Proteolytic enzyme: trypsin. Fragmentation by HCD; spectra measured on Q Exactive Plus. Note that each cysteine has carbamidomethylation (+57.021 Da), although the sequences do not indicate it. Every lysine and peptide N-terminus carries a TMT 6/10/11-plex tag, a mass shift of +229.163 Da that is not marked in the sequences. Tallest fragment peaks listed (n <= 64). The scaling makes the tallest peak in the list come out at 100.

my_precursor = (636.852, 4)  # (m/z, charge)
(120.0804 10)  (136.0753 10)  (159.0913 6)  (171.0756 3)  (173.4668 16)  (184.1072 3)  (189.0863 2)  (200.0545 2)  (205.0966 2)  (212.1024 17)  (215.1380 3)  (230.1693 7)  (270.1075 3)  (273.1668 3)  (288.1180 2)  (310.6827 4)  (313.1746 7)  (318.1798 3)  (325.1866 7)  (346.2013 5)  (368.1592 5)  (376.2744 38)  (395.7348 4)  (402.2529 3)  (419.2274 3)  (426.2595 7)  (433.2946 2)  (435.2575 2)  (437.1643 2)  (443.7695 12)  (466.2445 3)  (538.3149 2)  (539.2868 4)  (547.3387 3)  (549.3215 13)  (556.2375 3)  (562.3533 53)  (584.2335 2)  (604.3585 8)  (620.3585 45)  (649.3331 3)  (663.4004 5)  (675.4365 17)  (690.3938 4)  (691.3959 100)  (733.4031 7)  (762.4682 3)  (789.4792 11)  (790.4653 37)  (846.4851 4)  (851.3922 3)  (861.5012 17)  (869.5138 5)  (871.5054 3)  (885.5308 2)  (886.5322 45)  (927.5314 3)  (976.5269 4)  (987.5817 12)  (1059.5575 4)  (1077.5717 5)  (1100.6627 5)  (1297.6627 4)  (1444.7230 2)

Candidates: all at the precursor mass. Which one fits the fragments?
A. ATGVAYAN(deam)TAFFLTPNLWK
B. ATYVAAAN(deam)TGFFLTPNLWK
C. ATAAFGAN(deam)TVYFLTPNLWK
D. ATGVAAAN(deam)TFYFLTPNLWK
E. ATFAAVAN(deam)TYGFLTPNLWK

E; ATFAAVAN(deam)TYGFLTPNLWK.

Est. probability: 99%
Fragment annotation: 376.2744 [y1]; 562.3533 [y2]; 675.4365 [y3]; 789.4792 [y4]; 886.5322 [y5]; 443.7695 [y5 2+]; 987.5817 [y6]; 1100.6627 [y7]; 402.2529 [b2]; 549.3215 [b3]; 620.3585 [b4]; 691.3959 [b5]; 790.4653 [b6]; 861.5012 [b7]; 976.5269 [b8]; 1077.5717 [b9]; 1297.6627 [b11]; 1444.7230 [b12]; 273.1668 [y2-NH3 2+]; 435.2575 [y5-NH3 2+]; 1059.5575 [b9-H2O]; 663.4004 [a5]; 762.4682 [a6]; 184.1072 [internal-PN-CO]; 205.0966 [internal-GF]; 212.1024 [internal-PN]; 215.1380 [internal-LT]; 270.1075 [internal-AN(deam)T-H2O]; 288.1180 [internal-AN(deam)T]; 318.1798 [internal-GFL]; 325.1866 [internal-PNL]; 368.1592 [internal-YGF]; 419.2274 [internal-GFLT]; 437.1643 [internal-N(deam)TYG]; 120.0804 [imm. F]; 136.0753 [imm. Y]; 159.0913 [imm. W]; 230.1693 [whole tag]